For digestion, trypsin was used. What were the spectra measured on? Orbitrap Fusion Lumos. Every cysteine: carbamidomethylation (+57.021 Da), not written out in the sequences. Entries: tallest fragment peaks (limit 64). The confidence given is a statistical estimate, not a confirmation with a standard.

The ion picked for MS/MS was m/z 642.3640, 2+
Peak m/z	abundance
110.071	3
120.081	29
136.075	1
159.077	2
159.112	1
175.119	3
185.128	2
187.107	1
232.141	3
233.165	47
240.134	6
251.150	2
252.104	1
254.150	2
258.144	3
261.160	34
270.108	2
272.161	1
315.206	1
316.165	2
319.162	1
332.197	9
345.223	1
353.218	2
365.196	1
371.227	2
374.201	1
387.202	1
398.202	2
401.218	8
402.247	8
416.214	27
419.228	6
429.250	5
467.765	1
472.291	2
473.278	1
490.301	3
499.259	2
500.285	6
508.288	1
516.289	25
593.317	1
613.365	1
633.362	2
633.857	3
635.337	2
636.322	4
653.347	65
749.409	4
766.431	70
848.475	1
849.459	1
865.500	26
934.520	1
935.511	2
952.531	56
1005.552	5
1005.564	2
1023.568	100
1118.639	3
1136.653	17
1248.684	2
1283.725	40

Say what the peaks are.
175.119 is y1, 232.141 is y2, 345.223 is y3, 402.247 is y4, 516.289 is y5, 653.347 is y6, 766.431 is y7, 865.500 is y8, 952.531 is y9, 1023.568 is y10, 1136.653 is y11, 261.160 is b2, 332.197 is b3, 419.228 is b4, 499.259 is y5-NH3, 636.322 is y6-NH3, 749.409 is y7-NH3, 848.475 is y8-NH3, 934.520 is y9-H2O, 935.511 is y9-NH3, 467.765 is y9-H2O^2+, 1005.564 is y10-H2O, 1118.639 is y11-H2O, 401.218 is b4-H2O, 500.285 is b5-H2O, 613.365 is b6-H2O, 233.165 is a2, 633.362 is prec-H2O^2+, 633.857 is prec-NH3^2+, 1283.725 is prec, 159.077 is internal AS, 159.112 is internal SV-CO, 185.128 is internal LA, 187.107 is internal SV, 240.134 is internal ASV-H2O, 251.150 is internal LH, 254.150 is internal LAS-H2O, 258.144 is internal ASV, 272.161 is internal LAS, 365.196 is internal LHN, 371.227 is internal LASV, 110.071 is imm H, 120.081 is imm F

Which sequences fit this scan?
FLASVLHNGLGR [0.99]

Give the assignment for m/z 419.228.
The peak at m/z 419.228 is assigned to b4, which represents the first 4 residues (FLAS), charge 1+.